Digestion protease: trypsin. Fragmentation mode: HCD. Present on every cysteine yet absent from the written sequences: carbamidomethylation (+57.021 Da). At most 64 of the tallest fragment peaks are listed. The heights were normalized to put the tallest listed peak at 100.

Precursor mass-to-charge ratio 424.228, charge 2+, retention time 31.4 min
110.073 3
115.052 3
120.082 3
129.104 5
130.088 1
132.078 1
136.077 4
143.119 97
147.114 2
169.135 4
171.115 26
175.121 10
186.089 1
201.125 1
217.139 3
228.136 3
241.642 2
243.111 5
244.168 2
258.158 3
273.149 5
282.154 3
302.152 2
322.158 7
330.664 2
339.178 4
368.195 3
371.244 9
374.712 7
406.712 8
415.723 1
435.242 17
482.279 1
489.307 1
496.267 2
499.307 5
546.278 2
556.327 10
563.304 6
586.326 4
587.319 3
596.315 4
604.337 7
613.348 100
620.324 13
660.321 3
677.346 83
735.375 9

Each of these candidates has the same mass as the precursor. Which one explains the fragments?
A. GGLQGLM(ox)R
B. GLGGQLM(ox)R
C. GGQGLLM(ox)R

GLGGQLM(ox)R, option B. For the b and y ions, the match counts are 6 for A, 10 for B and 5 for C.

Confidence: 99%
Fragment annotation: 175.12 -> y1, 322.16 -> y2, 435.24 -> y3, 563.30 -> y4, 282.15 -> y4²⁺, 620.32 -> y5, 677.35 -> y6, 339.18 -> y6²⁺, 171.12 -> b2, 228.14 -> b3, 258.16 -> y2-CH4SO, 371.24 -> y3-CH4SO, 499.31 -> y4-CH4SO, 546.28 -> y4-NH3, 556.33 -> y5-CH4SO, 302.15 -> y5-NH3²⁺, 613.35 -> y6-CH4SO, 660.32 -> y6-NH3, 330.66 -> y6-NH3²⁺, 143.12 -> a2, 115.05 -> int. GG, 186.09 -> int. GQ, 243.11 -> int. GGQ